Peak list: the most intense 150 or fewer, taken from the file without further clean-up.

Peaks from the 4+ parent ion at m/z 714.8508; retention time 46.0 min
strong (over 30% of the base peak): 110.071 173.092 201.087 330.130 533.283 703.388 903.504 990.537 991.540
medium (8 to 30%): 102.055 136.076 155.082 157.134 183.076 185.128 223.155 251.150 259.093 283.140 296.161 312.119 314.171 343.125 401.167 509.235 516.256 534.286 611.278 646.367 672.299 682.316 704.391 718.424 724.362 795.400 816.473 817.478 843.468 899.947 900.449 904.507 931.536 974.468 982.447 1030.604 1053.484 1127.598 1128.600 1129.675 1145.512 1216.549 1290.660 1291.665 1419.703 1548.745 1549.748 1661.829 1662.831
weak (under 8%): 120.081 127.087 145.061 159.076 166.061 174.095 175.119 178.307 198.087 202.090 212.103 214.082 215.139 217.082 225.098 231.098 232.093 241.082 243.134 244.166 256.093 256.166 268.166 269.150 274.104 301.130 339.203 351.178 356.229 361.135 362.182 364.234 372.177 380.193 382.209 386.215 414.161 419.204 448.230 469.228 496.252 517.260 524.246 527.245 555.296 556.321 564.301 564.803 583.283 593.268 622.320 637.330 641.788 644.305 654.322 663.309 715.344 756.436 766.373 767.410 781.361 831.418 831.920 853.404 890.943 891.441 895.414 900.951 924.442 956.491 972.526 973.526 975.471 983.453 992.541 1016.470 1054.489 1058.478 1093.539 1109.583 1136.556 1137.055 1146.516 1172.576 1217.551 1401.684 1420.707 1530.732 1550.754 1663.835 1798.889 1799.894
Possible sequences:
1. AEEALASGSELHLEEYHSSLGLPNRF, probability 0.99
Mods: none
Molecular formula: C125H190N34O43
Precursor error: +0.5 ppm
Share of listed intensity explained: 75%
Bond coverage: 17 of 25
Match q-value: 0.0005
Protein's organism: Scylla paramamosain
Precursor neutral mass: 2855.374 Da
Order not fixed by the main ion series: A1-E2, L5-A6, S7-E10, P23-F26
Fragment annotation:
imm. E	102.06
imm. H	110.07
imm. F	120.08
imm. Y	136.08
SG internal	145.06
AL-28 internal	157.13
AS internal	159.08
a_2	173.09
a_2 M+1	174.10
b_2-18	183.08
AL internal	185.13
b_2	201.09
b_2 M+1	202.09
PN internal	212.10
SGS-18 internal	214.08
EL-28 internal	215.14
SE internal	217.08
LH-28 internal	223.16
HS internal	225.10
EE-28 internal	231.10
SGS internal	232.09
EE-18 internal	241.08
EL internal	243.13
LH internal	251.15
GSE-18 internal	256.09
ALA internal	256.17
EE internal	259.09
GLP internal	268.17
GSE internal	274.10
EAL-18 internal	296.16
YH internal	301.13
b_3-18	312.12
EAL internal	314.17
b_3	330.13
SGSE internal	361.14
ELH-18 internal	362.18
LHL internal	364.23
LEE internal	372.18
ELH internal	380.19
GLPN internal	382.21
b_4	401.17
y_3-17	419.20
HLEE internal	509.24
y_4-17	516.26
y_4-17 M+1	517.26
y_4	533.28
y_4 M+1	534.29
y_10-18^2	555.30
y_10^2	564.30
y_10^2 M+1	564.80
y_5	646.37
y_6	703.39
y_6 M+1	704.39
y_7	816.47
y_7 M+1	817.48
y_14^2	831.42
y_14^2 M+1	831.92
y_15-18^2	890.94
y_15-18^2 M+1	891.44
y_15^2	899.95
y_15^2 M+1	900.45
y_15^2 M+2	900.95
y_8	903.50
y_8 M+1	904.51
y_16^2	956.49
y_9-18	972.53
y_9-18 M+1	973.53
y_9	990.54
y_9 M+1	991.54
y_9 M+2	992.54
y_10-18	1109.58
y_10	1127.60
y_10 M+1	1128.60
y_20^2	1136.56
y_20^2 M+1	1137.06
y_11	1290.66
y_11 M+1	1291.67
y_12-18	1401.68
y_12	1419.70
y_12 M+1	1420.71
y_13-18	1530.73
y_13	1548.75
y_13 M+1	1549.75
y_13 M+2	1550.75
y_14	1661.83
y_14 M+1	1662.83
y_14 M+2	1663.84
y_15	1798.89
y_15 M+1	1799.89

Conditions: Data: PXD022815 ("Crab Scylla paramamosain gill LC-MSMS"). Sample from Scylla paramamosain. Digestion protease: trypsin. Fragmentation was carried out by HCD, with Orbitrap Fusion Lumos as the instrument.